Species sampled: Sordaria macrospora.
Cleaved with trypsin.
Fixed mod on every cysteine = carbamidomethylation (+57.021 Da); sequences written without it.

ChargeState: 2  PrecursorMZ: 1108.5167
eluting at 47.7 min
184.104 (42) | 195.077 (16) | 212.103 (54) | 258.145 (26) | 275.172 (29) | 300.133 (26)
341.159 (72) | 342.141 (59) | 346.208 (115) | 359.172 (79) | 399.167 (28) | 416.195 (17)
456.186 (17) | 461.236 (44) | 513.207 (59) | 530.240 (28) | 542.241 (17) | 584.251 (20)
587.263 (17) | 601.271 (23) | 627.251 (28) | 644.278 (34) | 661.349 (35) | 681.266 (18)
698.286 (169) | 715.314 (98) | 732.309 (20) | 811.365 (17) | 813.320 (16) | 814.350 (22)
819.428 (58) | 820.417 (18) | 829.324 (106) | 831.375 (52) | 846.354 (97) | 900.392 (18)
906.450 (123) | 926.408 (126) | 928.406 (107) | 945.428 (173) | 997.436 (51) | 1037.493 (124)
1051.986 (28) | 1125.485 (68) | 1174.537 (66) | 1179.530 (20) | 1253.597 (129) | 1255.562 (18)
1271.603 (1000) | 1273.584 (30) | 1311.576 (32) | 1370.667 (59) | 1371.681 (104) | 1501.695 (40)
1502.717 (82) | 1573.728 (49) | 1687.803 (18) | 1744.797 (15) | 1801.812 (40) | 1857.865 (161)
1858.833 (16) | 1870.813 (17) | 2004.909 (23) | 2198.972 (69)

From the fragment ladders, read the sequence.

Since the precursor at m/z 1108.5167 has charge 2+, its neutral mass is 2215.019 Da.

y ladder, starting at 19.018 for water plus a proton, read from the C-terminus:
y2 275.172: +256.154 = a gap, perhaps K + Q
y3 346.208: +71.036 = A
y4 461.236: +115.028 = D
y6 661.349: +200.113 = a gap, perhaps L/I + S, or T + V
y8 819.428: +158.079 = a gap, perhaps A + S, or G + T
y9 906.450: +87.022 = S
y10 1037.493: +131.043 = M
y11 1174.537: +137.044 = H
y12 1271.603: +97.066 = P
y13 1370.667: +99.064 = V
y14 1501.695: +131.028 = M
y ion 2004.909: +503.214 = a gap that this step does not resolve
End of the y ladder to MH+: 211.12 = a gap that this step does not resolve

b series | from N-terminus | start H+ (1.007):
b2 212.103: +211.096 = a gap, perhaps N + P
b3 359.172: +147.069 = F
b4 416.195: +57.023 = G
b ion 530.240: +114.045 = maybe N, or G + G
b ion 644.278: +114.038 = N
b ion 715.314: +71.036 = A
b ion 846.354: +131.040 = M
b ion 945.428: +99.074 = V
b ion 1179.530: +234.102 = a gap, perhaps A + Y, or F + S, or H + P
b ion 1870.813: +691.283 = a gap that this step does not resolve
From the last b ion to the whole peptide (MH+ - H2O): 327.20 = a gap that this step does not resolve

Reading, N- to C-terminus: [211.096 Da]FG[114.045 Da]NAMVPHMS[158.079 Da][200.113 Da]DA[256.154 Da] (unresolved stretches are given as masses).

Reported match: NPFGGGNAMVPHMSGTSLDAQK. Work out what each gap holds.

NP weighs 211.096, for the gap of 211.096.
GG weighs 114.043, for the gap of 114.045.
GT weighs 158.069, for the gap of 158.079.
SL weighs 200.116, for the gap of 200.113.
QK weighs 256.154, for the gap of 256.154.
Whole peptide: calculated 2215.015 Da, measured 2215.019.

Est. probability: 99%
Marked peaks: {"b2-17": 195.077, "b2": 212.103, "y2-17": 258.145, "y2": 275.172, "b3-18": 341.159, "b3-17": 342.141, "y3": 346.208, "b3": 359.172, "b4-17": 399.167, "b4": 416.195, "b5-17": 456.186, "y4": 461.236, "b6-17": 513.207, "b6": 530.240, "b7-17": 627.251, "b7": 644.278, "y6": 661.349, "b8-17": 698.286, "b8": 715.314, "y8": 819.428, "b9-17": 829.324, "b9": 846.354, "y9": 906.450, "b10-17": 928.406, "b10": 945.428, "y10": 1037.493, "y11": 1174.537, "b12": 1179.530, "y12-18": 1253.597, "y12": 1271.603, "y13": 1370.667, "y14": 1501.695, "y19": 1857.865, "b19": 1870.813, "y20": 2004.909}